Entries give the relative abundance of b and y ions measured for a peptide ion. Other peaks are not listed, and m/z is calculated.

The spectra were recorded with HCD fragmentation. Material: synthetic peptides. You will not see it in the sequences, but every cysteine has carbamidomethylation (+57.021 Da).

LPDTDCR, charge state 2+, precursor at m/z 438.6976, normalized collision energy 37
175.119 8 y1
211.144 3 b2
335.150 100 y2
382.156 18 y6++
450.177 6 y3
551.224 44 y4
666.251 75 y5
763.304 24 y6

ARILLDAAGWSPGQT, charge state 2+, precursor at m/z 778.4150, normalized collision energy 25
248.124 6 y2
305.146 2 y3
402.198 100 y4
454.314 3 b4
489.230 39 y5
534.303 1 b10++
567.398 5 b5
577.819 3 b11++
626.346 1 b12++
675.310 1 y6
682.425 6 b6
718.886 8 b14++
732.331 3 y7
753.462 5 b7
803.368 2 y8
824.499 12 b8
881.520 5 b9
1067.600 35 b10
1154.632 76 b11
1308.706 3 b13

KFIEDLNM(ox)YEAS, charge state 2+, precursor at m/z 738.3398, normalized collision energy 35
106.050 36 y1
177.087 54 y2
276.171 14 b2
306.130 5 y3
389.255 31 b3
430.729 14 b7++
504.247 100 b8++
518.297 20 b4
633.324 46 b5
746.408 41 b6
860.451 92 b7
1007.487 66 b8
1170.550 14 b9

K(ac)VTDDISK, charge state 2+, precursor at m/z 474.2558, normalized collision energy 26
147.113 6 y1
234.145 17 y2
270.181 27 b2
347.229 8 y3
371.229 5 b3
462.256 7 y4
486.256 2 b4
577.283 7 y5
601.283 5 b5
678.330 100 y6
714.367 1 b6
777.399 16 y7

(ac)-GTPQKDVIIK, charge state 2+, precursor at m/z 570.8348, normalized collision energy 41
147.113 100 y1
201.087 10 b2
260.197 54 y2
298.140 1 b3
373.281 8 y3
422.269 1 y7++
470.795 21 y8++
472.349 9 y4
521.319 1 y9++
587.376 7 y5
669.320 34 b6
715.471 11 y6
768.389 21 b7
843.530 5 y7
881.473 3 b8
940.583 8 y8

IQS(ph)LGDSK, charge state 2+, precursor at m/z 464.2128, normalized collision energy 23
147.113 5 y1
234.145 84 y2
242.150 76 b2
349.172 4 y3
406.193 27 y4
407.671 49 y7++
409.148 10 b3
519.277 18 y5
686.276 100 y6
694.281 23 b6
814.334 21 y7

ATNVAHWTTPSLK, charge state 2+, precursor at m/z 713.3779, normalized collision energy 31
147.113 49 y1
173.092 11 b2
260.197 31 y2
287.135 57 b3
347.229 12 y3
386.203 40 b4
444.282 100 y4
457.241 15 b5
485.261 33 y8++
520.780 17 y9++
540.267 1 b10++
545.329 26 y5
570.314 10 y10++
583.783 2 b11++
594.299 40 b6
627.336 32 y11++
646.377 45 y6
677.859 19 y12++
780.379 30 b7
832.456 81 y7
881.426 20 b8
969.515 87 y8
982.474 28 b9
1040.552 81 y9
1079.527 1 b10
1139.621 13 y10
1166.559 17 b11
1253.664 10 y11
1279.643 7 b12

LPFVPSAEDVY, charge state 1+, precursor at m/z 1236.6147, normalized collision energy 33
182.081 2 y1
211.144 44 b2
281.150 4 y2
358.213 100 b3
396.177 1 y3
457.281 45 b4
525.219 2 y4
554.334 2 b5
596.256 2 y5
641.366 3 b6
712.403 5 b7
780.341 76 y7
841.445 3 b8
879.409 8 y8
956.472 11 b9
1055.541 4 b10
1123.531 3 y10

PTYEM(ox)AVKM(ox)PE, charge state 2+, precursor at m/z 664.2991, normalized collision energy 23
199.108 22 b2
245.113 100 y2
392.149 21 y3
491.214 17 b4
520.244 52 y4
542.246 17 b9++
565.249 16 y9++
590.772 15 b10++
615.773 8 y10++
619.312 13 y5
638.249 10 b5
690.349 14 y6
709.286 9 b6
808.355 27 b7
837.384 27 y7
936.450 29 b8
966.427 21 y8
1083.485 49 b9
1129.490 26 y9
1230.538 8 y10

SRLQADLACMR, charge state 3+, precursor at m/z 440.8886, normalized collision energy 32
175.119 25 y1
233.599 4 y3++
243.145 5 b4++
244.140 11 b2
269.117 3 y4++
278.664 3 b5++
306.159 15 y2
325.659 1 y5++
336.177 3 b6++
357.224 10 b3
392.719 1 b7++
466.190 77 y3
485.283 35 b4
537.227 96 y4
556.320 15 b5
650.311 32 y5
671.347 100 b6
765.338 12 y6
784.431 13 b7
836.375 4 y7
855.468 2 b8